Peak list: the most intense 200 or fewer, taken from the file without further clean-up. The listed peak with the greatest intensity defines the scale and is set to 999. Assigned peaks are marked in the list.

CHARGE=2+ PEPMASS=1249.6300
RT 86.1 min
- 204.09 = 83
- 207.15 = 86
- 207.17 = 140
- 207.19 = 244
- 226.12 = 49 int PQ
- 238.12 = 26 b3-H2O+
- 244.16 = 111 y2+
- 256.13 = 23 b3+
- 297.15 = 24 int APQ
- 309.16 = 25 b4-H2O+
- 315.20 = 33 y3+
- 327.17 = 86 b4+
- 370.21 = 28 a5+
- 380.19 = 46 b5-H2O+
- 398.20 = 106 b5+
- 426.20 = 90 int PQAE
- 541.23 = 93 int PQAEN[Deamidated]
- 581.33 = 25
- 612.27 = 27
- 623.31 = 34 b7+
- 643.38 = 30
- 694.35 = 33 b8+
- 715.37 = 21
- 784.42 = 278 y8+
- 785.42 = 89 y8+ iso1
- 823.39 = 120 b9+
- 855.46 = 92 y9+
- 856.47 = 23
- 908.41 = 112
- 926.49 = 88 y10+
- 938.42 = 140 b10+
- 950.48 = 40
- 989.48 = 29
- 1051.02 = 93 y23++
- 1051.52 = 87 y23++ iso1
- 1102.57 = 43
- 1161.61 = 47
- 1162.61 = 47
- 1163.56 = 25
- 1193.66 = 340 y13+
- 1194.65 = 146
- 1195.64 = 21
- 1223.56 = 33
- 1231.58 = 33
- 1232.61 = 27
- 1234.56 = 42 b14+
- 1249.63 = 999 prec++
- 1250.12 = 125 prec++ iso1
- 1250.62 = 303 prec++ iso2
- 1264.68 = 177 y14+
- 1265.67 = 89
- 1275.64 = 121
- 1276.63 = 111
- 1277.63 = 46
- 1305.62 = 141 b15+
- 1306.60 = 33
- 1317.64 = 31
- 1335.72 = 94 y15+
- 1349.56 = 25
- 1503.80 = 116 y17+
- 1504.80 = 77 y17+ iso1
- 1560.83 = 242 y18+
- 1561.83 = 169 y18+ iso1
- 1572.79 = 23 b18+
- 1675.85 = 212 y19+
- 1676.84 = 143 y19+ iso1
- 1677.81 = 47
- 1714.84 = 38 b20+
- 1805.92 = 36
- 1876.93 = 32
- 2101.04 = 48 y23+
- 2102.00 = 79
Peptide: PSAAAPQAEN[Deamidated]GPAAAPAVAAPAATEAPK
Conf.: 0.99
Close rivals: -
Mods: deamidation on N10
Chemical formula: C108H172N30O38
Calculated monoisotopic mass: 2497.2449 Da
Precursor error: +0.2 ppm
Share of listed intensity explained: 72%
Bond coverage: 16 of 27
Source protein: Spliceosome associated factor 3, U4/U6 recycling protein (SART3, Q15020)
Residues: 923-950
Organism: Homo sapiens
Neutral mass: 2497.245 Da
Order not fixed by the main ion series: P1-A3, P6-Q7, P12-A13, P16-V18, P21-E25, P27-K28

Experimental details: In terms of species, the sample is from Homo sapiens. Conditions of this sample: strain: OVISE; material: cultured cells; genotype: ARID1A mutant with tet-inducible wild-type ARID1A; treatment: vehicle (DMSO); time: 96 h; medium: RPMI 1640 with 10% fetal calf serum. The protease used was trypsin. The data were collected using HCD fragmentation.